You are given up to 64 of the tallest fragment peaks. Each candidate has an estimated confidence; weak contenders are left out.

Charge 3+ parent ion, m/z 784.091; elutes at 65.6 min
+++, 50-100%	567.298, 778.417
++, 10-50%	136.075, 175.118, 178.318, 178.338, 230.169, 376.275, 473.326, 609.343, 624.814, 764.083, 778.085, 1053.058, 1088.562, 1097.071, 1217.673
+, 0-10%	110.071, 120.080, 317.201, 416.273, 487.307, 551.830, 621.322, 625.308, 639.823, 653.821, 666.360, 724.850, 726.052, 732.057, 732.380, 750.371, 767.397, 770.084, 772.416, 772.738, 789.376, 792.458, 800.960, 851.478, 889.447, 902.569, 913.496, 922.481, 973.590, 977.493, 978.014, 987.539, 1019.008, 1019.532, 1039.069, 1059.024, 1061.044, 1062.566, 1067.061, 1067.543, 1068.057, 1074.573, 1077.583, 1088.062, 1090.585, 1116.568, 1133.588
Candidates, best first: {"[TMT6plex]-SVK[TMT6plex]EAEDNIREMLMAR": "very strong"}
Modified residues: a TMT 6/10/11-plex tag on the N-terminus and a TMT 6/10/11-plex tag on K3
Formula: C93[13C]8H174N26[15N]2O31S2
Monoisotopic mass: 2349.2550 Da
Matched intensity: 59%
Bonds covered: 13 of 15
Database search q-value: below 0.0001
Residues the ladder does not order: I9-R10, M12-L13
Assigned peaks: y1 = 175.118 | cleaved tag = 230.169 | b1 = 317.201 | b2 = 416.273 | b5++ = 487.307 | b6++ = 551.830 | y9++ = 567.298 | b7++ = 609.343 | y5 = 621.322 | y10++ = 624.814 | b8++ = 666.360 | y12++ = 724.850 | y6 = 750.371 | precursor-H2O+++ = 778.085 | precursor-NH3+++ = 778.417 | y13++ = 789.376 | b10++ = 800.960 | y7-NH3 = 889.447 | b4 = 902.569 | b12-NH3++ = 922.481 | b5 = 973.590 | b13++ = 987.539 | y8 = 1019.532 | b14++ = 1053.058 | b15++ = 1088.562 | y9-NH3 = 1116.568 | y9 = 1133.588 | b7 = 1217.673

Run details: The sample analysed here came from Homo sapiens. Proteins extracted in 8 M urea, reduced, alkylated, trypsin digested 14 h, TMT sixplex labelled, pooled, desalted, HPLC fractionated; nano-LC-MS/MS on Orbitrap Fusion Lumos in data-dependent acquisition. The digestion used trypsin. Acquired on Orbitrap Fusion Lumos with HCD.